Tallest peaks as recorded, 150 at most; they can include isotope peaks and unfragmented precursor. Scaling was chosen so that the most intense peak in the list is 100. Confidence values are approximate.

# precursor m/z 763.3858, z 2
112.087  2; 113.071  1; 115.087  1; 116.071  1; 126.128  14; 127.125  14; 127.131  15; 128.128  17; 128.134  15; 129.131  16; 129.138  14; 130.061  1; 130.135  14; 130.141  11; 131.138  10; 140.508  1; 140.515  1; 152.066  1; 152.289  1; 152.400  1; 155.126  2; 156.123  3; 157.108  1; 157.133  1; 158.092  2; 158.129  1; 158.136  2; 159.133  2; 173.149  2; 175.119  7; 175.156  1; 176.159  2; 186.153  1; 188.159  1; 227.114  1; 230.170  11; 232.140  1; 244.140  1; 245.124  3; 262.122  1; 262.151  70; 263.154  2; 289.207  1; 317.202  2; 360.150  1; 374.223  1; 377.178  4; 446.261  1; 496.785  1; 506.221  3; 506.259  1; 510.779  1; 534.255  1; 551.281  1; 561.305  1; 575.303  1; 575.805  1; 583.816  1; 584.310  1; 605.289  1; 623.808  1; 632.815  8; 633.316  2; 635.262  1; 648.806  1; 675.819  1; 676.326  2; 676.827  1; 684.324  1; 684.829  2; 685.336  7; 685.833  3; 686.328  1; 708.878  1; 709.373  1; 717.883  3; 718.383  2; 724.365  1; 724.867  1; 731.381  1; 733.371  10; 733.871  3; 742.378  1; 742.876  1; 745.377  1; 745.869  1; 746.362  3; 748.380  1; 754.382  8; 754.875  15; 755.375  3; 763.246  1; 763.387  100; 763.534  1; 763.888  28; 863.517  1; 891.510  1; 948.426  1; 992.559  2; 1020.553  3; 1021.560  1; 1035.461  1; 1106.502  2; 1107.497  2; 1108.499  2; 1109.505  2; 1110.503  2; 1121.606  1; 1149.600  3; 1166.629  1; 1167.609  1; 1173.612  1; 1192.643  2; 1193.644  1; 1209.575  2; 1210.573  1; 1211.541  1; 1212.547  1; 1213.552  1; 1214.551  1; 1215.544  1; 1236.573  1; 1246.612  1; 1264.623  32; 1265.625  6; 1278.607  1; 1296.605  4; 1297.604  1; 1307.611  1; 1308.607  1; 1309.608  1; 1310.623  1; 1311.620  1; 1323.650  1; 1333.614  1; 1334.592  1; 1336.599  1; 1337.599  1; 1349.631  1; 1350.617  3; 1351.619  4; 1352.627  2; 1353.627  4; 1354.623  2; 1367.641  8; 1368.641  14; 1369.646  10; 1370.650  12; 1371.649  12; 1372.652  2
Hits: {"[TMT6plex]-SGC[Carbamidomethyl]K[TMT6plex]EEDSR": "very high"}
Modifications: a TMT 6/10/11-plex tag on the N-terminus, carbamidomethylation on C3 and a TMT 6/10/11-plex tag on K4; Chemical formula: C55[13C]8H106N16[15N]2O23S; Calculated mass: 1524.7608 Da; Error: -2.5 ppm; Cleavages seen: 8 of 8; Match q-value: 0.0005; Taxon: Rattus norvegicus; Neutral mass: 1524.757 Da
Peaks accounted for: immonium R-NH3 = 112.087; reporter ion = 126.128; reporter ion = 127.125; reporter ion = 127.131; reporter ion = 128.128; reporter ion = 128.134; reporter ion = 129.131; reporter ion = 129.138; reporter ion = 130.135; reporter ion = 130.141; reporter ion = 131.138; y1-H2O = 157.108; y1-NH3 = 158.092; y1 = 175.119; whole tag = 230.170; y2-H2O = 244.140; y2-NH3 = 245.124; y2 = 262.151; y2+i = 263.154; a1 = 289.207; b1 = 317.202; y3-NH3 = 360.150; b2 = 374.223; y3 = 377.178; b4²⁺ = 446.261; y4 = 506.221; a3 = 506.259; b5²⁺ = 510.779; b3 = 534.255; b6²⁺ = 575.303; b6²⁺+i = 575.805; y8²⁺ = 605.289; b7-H2O²⁺ = 623.808; b7²⁺ = 632.815; b7²⁺+i = 633.316; y5 = 635.262; b8²⁺ = 676.326; b8²⁺+i = 676.827; internal K[TMT6plex]EED = 731.381; prec-H2O²⁺ = 754.382; prec-NH3²⁺ = 754.875; prec-NH3²⁺+i = 755.375; prec²⁺ = 763.387; prec²⁺+i = 763.888; a4 = 863.517; b4 = 891.510; a5 = 992.559; b5 = 1020.553; b5+i = 1021.560; a6 = 1121.606; b6 = 1149.600; y8 = 1209.575; y8+i = 1210.573; b7-H2O = 1246.612; b7 = 1264.623; b7+i = 1265.625

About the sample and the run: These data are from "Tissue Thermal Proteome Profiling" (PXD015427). Species of origin: Rattus norvegicus. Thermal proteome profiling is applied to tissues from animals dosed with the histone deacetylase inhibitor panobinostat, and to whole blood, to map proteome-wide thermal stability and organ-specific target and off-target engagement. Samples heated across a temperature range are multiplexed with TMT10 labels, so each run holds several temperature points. Digestion: trypsin. Mass spectrometer Q Exactive, fragmentation HCD.